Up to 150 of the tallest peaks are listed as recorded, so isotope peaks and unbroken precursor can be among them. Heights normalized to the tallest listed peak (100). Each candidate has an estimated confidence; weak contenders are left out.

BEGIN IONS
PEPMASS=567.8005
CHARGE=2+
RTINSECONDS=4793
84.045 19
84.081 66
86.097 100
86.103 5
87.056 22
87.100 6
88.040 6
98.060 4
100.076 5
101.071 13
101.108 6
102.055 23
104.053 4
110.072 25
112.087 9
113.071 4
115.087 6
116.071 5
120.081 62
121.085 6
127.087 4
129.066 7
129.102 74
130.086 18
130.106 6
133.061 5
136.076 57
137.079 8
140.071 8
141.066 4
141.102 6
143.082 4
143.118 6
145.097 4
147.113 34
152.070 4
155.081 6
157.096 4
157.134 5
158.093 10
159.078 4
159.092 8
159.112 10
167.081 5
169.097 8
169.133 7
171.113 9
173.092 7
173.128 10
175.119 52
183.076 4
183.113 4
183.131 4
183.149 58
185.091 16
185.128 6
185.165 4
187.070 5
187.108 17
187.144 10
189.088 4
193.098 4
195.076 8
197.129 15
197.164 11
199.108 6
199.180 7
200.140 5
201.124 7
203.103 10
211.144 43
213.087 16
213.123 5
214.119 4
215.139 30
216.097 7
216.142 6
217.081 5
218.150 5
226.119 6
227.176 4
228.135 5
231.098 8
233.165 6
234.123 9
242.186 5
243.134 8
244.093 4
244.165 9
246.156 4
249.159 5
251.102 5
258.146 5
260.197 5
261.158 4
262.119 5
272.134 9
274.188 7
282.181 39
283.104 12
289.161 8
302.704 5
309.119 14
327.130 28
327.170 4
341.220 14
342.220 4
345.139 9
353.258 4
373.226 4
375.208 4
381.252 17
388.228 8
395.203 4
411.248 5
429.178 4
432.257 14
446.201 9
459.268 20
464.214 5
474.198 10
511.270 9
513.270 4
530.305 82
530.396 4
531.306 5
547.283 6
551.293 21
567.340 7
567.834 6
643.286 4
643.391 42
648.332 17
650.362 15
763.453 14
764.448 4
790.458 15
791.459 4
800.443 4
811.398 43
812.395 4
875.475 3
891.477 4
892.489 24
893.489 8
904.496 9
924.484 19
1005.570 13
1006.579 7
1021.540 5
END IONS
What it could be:
1. ETNFIAAVNR (99%)
Modified residues: none
Molecular formula: C49H79N15O16
Monoisotopic mass: 1133.5829 Da
Precursor mass error: +3.1 ppm
Organism: Caenorhabditis elegans
Fragment matches:
* 86.10 = immonium L/I
* 530.31 = y5
* 120.08 = immonium F
* 175.12 = y1
* 643.39 = y6
* 327.13 = b3-H2O
* 102.06 = a1
* 87.06 = immonium N
* 459.27 = y4
* 84.05 = immonium E-H2O
* 213.09 = b2-H2O
* 790.46 = y7
* 474.20 = b4-H2O
* 158.09 = y1-NH3
* 203.10 = a2
* 345.14 = b3
* 272.13 = y2-NH3
* 112.09 = immonium R-NH3
* 904.50 = y8
* 388.23 = y3
* 289.16 = y2
* 231.10 = b2
* 121.09 = immonium F iso1
* 87.10 = immonium L/I iso1
* 531.31 = y5 iso1
* 791.46 = y7 iso1
Likely also present: LPIYTDSVAR, 2+, precursor 567.81. Ions: b2 211.14, y2 246.16, y4 432.26, y5 547.28, y6 648.33, y7 811.40, y8 924.48

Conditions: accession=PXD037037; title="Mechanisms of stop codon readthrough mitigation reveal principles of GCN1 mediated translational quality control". The study covers Caenorhabditis elegans and Homo sapiens. The digesting enzyme was trypsin. MS2 spectra: HCD, acquired on Q Exactive HF.